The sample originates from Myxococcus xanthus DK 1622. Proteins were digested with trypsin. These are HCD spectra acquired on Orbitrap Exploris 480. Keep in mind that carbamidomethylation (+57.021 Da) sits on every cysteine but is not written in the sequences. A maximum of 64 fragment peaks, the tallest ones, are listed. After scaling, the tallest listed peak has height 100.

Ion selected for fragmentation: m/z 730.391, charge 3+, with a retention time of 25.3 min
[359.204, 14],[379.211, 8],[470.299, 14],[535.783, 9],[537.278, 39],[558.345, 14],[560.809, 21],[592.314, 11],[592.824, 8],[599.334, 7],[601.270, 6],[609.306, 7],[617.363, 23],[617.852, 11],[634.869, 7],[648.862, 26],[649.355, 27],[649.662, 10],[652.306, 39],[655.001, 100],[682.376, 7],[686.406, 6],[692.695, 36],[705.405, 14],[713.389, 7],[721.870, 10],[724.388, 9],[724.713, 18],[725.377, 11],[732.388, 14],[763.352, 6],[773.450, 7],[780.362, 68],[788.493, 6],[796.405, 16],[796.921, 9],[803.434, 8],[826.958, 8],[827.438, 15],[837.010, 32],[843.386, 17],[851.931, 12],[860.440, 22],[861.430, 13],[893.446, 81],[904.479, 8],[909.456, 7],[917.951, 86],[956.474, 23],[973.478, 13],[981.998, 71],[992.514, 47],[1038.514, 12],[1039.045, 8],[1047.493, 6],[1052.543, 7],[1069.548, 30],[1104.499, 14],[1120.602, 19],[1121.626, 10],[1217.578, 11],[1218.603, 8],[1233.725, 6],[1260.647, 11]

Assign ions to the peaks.
379.211	y3 +FGR
537.278	y5 +SA
652.306	y6 +D
780.362	y7 +Q
893.446	y8 +L
992.514	y9 +V
1120.602	y10 +K
560.809	y10(2+)
617.363	y11(2+) +I
796.405	y14(2+) +NDE
860.440	y15(2+) +Q
917.951	y16(2+) +D
981.998	y17(2+) +K
655.001	y17(3+)
692.695	y18(3+) +L
470.299	b4
827.438	b7 +QND
956.474	b8 +E
1069.548	b9 +I
599.334	b10(2+) +K
648.862	b11(2+) +V
705.405	b12(2+) +L
826.958	b14(2+) +QD
851.931	y15-NH3(2+)
973.478	y17-NH3(2+)
1052.543	b9-NH3
724.388	precursor-H2O(3+)
724.713	precursor-NH3(3+)

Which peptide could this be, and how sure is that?
LLKDQNDEIKVLQDSAFGR
Probability: 0.99